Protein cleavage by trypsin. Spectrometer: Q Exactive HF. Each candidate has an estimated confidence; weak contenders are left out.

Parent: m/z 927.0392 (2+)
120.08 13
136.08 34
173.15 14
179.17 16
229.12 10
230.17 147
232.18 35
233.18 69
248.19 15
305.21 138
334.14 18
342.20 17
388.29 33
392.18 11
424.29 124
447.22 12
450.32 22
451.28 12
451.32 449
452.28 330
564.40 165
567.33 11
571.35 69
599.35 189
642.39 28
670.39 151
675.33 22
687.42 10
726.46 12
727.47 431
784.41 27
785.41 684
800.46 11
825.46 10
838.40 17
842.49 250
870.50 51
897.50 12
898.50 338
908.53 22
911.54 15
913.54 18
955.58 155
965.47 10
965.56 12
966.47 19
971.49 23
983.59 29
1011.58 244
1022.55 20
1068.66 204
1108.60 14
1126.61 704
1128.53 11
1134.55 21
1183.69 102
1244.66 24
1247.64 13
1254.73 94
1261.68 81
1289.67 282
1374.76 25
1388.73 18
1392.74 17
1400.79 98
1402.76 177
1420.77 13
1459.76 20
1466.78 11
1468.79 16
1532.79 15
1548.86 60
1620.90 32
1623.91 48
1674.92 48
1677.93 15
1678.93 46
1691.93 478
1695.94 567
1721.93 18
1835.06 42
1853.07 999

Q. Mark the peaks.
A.
- immonium F, 120.08
- immonium Y, 136.08
- internal-DL, 229.12
- tag ion, 305.21
- internal-FAD, 334.14
- internal-DLL, 342.20
- internal-LDY, 392.18
- a1, 424.29
- internal-FADL, 447.22
- y1, 451.32
- b1, 452.28
- y2, 564.40
- a2, 571.35
- b2, 599.35
- a3, 642.39
- b3, 670.39
- y3, 727.47
- b4, 785.41
- y4-NH3, 825.46
- y4, 842.49
- a5, 870.50
- b5, 898.50
- y5, 955.58
- a6, 983.59
- b6, 1011.58
- y6, 1068.66
- b7-H2O, 1108.60
- b7, 1126.61
- y7, 1183.69
- y8, 1254.73
- a8, 1261.68
- b8, 1289.67
- a9, 1374.76
- b9, 1402.76
- parent, 1853.07

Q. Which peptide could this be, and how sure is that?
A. [TMTpro]-FFADLLDYIK[TMTpro]
Estimated probability: 99%
Could also be: none